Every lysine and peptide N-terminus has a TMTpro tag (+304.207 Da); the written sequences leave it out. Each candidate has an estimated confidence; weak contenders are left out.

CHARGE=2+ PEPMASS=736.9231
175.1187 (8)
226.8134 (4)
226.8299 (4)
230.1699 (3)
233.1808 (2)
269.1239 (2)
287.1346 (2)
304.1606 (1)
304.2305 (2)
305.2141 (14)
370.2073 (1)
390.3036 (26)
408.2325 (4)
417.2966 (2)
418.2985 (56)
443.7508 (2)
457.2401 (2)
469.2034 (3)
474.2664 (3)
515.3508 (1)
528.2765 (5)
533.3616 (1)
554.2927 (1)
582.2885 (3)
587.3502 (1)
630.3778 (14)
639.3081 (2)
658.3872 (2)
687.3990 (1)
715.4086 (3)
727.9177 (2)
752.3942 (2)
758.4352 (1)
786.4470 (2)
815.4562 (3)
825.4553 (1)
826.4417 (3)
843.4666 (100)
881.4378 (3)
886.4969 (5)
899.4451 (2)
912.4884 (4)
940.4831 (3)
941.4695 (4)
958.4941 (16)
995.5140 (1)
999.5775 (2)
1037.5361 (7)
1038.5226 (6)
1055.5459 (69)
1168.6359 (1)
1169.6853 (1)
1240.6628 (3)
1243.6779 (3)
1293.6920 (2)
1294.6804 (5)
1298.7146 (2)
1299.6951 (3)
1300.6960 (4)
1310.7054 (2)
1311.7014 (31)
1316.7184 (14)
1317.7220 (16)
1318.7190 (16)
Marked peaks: 175.1187 is y1+ +R, 304.1606 is y2+ +E, 474.2664 is y4+ +GI, 587.3502 is y5+ +L, 658.3872 is y6+ +A, 715.4086 is y7+ +G, 786.4470 is y8+ +A, 843.4666 is y9+ +G, 958.4941 is y10+ +N[+0.9840], 1055.5459 is y11+ +P, 528.2765 is y11++, 418.2985 is b1+ +L, 515.3508 is b2+ +P, 630.3778 is b3+ +N[+0.9840], 687.3990 is b4+ +G, 758.4352 is b5+ +A, 815.4562 is b6+ +G, 886.4969 is b7+ +A, 999.5775 is b8+ +L, 1169.6853 is b10+ +GI, 1298.7146 is b11+ +E, 287.1346 is y2-NH3+, 457.2401 is y4-NH3+, 825.4553 is y9-H2O+, 826.4417 is y9-NH3+, 940.4831 is y10-H2O+, 941.4695 is y10-NH3+, 1037.5361 is y11-H2O+, 1038.5226 is y11-NH3+, 390.3036 is a1+, 727.9177 is precursor-H2O++, 469.2034 is PN[+0.9840]GAGA internal, 305.2141 is intact tag
Match: LPN[+0.9840]GAGALGIER, probability 0.99
Modified residues: deamidation on N3
Calculated mass: 1471.8319 Da
Mass error: -0.2 ppm
Matched intensity: 72%
Bonds covered: 10 of 11
Taxon: Bdellovibrio bacteriovorus

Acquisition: Peptides were produced with trypsin as the protease. MS instrument: Orbitrap Fusion Lumos.